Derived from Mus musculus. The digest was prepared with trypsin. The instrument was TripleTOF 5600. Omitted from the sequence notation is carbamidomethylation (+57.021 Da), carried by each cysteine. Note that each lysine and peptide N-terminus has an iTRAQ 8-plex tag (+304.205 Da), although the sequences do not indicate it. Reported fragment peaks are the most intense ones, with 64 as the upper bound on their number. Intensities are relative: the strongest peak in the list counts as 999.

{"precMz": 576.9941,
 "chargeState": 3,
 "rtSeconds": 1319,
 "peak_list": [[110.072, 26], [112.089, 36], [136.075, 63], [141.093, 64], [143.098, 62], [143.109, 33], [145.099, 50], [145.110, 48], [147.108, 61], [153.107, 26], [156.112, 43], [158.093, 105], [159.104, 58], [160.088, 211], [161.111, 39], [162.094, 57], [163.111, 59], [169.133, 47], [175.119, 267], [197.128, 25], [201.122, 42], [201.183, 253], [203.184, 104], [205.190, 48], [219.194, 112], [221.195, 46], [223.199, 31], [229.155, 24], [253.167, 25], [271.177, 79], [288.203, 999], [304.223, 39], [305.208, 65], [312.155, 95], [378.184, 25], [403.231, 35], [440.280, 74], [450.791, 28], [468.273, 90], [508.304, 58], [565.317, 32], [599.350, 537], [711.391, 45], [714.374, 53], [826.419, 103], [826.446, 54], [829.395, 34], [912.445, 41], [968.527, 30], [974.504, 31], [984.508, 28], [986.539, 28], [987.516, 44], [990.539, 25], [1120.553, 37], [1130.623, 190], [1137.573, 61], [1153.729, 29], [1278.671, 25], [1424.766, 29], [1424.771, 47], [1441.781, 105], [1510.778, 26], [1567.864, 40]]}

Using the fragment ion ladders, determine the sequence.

With m/z 576.9941 and charge 3+, the precursor has a neutral mass of 1727.960 Da.

y ions in order from the C-terminus, measured from water plus a proton (19.018):
y1 175.119: +156.101 = R
y2 288.203: +113.084 = L/I
y3 403.231: +115.028 = D
y5 599.350: +196.119 = a gap (could be P + V, in either order)
y6 714.374: +115.024 = D
y7 829.395: +115.021 = D
End of the y ladder to MH+: 899.57 = a gap (could be K(+304.21) + Y, after taking off the terminal +304.21, in either order)

From the N-terminus, the b series, with one proton (1.007) as its origin:
b1 468.273: +467.266 = Y with the terminal +304.21
b 1130.623: +662.350 = an unread stretch
b 1441.781: +311.158 = an unread stretch
Remaining mass between the last b ion and MH+ - H2O: 269.18 = a gap (could be L/I + R, in either order)

b 468.273 plus y 829.395 differs from the neutral mass plus two protons by 432.31 = K(+304.21)

So far the sequence reads YKDD[196.119 Da]DLR, with masses in place of the unread parts. Read L as L or I.

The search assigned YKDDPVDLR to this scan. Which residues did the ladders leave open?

196.119 Da is PV, whose residues add up to 196.121.
The peptide's calculated mass is 1727.967 Da.

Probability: 0.99
Annotated peaks:
136.075,immonium Y
158.093,y1-NH3
169.133,int PV-CO
175.119,y1
197.128,int PV
271.177,y2-NH3
288.203,y2
312.155,int DPV
403.231,y3
440.280,a1
450.791,b2^2
468.273,b1
508.304,b3^2
599.350,y5
714.374,y6
829.395,y7
1130.623,b4
1424.766,b7-NH3
1441.781,b7